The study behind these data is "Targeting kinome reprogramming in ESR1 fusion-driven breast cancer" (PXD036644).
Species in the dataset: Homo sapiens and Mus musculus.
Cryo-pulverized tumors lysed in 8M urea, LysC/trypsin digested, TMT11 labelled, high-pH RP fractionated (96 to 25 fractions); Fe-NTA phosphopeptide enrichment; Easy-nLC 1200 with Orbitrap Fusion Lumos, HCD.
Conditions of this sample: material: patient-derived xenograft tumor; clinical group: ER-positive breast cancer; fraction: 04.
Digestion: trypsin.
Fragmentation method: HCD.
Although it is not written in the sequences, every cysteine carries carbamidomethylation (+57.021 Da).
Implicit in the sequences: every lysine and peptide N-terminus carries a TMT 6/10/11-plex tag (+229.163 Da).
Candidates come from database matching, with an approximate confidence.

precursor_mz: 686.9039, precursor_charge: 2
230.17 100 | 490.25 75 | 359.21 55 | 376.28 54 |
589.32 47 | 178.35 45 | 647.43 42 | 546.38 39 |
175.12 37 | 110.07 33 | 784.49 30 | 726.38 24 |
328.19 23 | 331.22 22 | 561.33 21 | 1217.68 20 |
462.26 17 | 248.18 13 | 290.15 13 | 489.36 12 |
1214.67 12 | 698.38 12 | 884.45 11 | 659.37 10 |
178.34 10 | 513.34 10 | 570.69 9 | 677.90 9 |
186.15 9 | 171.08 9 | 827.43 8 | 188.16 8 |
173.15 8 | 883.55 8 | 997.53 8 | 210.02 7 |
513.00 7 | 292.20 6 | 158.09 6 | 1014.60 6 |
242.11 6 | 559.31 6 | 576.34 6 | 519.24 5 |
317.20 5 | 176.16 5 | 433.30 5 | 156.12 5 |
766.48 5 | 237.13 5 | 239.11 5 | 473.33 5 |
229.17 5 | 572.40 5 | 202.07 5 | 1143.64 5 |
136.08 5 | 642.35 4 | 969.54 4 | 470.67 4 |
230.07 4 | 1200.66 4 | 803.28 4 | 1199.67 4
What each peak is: 110.07 = immonium H, 230.17 = whole tag, 237.13 = internal VH, 239.11 = internal HT, 331.22 = a1, 359.21 = b1, 376.28 = y1, 462.26 = a2, 489.36 = y2, 490.25 = b2, 546.38 = y3, 561.33 = a3, 589.32 = b3, 647.43 = y4, 677.90 = precursor-H2O 2+, 698.38 = a4, 726.38 = b4, 766.48 = y5-H2O, 784.49 = y5, 827.43 = b5, 883.55 = y6, 884.45 = b6, 969.54 = a7, 997.53 = b7, 1014.60 = y7
Likeliest peptide: EMVHTGLK - 99%
Modifications: only the fixed ones
Calculated monoisotopic mass: 1371.7950 Da
Bonds covered: 7 of 7
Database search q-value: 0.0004
Cleavage: one end was not made by the enzyme
Stretches of unproven order: none